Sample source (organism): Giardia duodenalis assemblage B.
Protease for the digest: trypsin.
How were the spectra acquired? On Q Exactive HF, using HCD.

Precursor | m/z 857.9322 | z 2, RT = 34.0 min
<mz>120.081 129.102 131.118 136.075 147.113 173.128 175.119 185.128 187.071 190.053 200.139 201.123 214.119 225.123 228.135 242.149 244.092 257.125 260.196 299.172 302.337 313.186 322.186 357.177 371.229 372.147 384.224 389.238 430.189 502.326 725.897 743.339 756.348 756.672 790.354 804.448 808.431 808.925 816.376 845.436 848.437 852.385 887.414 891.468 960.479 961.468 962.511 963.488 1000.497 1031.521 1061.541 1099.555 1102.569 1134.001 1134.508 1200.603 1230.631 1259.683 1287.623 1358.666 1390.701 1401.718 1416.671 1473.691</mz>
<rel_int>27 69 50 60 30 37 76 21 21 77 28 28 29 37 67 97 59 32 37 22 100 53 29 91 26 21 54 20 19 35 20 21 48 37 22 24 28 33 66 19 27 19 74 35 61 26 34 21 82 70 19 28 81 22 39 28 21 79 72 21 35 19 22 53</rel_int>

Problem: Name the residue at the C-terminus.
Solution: The residue is lysine (K).

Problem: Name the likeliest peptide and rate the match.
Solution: LQDAGQAADDEVIELK
Confidence: secure

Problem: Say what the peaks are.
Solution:
  129.10 y1-18
  147.11 y1
  225.12 b2-17
  242.15 b2
  244.09 internal DAG
  257.13 internal AGQ
  260.20 y2
  357.18 b3
  371.23 y3-18
  372.15 internal QDAG
  389.24 y3
  502.33 y4
  852.39 b9-18
  960.48 y8
  1031.52 y9
  1102.57 y10
  1230.63 y11
  1287.62 y12
  1358.67 y13
  1473.69 y14